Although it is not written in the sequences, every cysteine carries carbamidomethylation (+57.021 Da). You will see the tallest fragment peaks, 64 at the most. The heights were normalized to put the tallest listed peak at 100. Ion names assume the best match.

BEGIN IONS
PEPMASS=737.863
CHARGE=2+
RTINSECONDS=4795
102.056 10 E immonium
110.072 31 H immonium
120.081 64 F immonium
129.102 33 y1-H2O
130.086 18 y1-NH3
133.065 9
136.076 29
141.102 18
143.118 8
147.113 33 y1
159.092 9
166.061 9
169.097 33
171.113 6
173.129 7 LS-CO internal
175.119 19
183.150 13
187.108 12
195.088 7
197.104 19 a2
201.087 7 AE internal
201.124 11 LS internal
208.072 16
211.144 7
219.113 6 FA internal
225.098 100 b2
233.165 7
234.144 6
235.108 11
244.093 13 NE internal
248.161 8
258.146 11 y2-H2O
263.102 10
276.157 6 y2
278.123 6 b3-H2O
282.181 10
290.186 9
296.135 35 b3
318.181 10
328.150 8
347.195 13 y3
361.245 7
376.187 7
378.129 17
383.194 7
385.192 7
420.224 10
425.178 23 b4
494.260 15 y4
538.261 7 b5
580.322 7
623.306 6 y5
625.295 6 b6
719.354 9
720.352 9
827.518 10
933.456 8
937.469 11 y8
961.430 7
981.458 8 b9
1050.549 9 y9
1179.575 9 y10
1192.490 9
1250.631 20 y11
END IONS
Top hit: SHAELSINEFAEK, 0.99
Formula: C64H99N17O23
Monoisotopic mass: 1473.7100 Da
Matched intensity: 58%
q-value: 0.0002
Organism: Caenorhabditis elegans
Observed mass: 1473.711 Da

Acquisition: The study covers Caenorhabditis elegans and Homo sapiens. Cleavage enzyme: trypsin. Instrument: Q Exactive HF (fragmentation by HCD).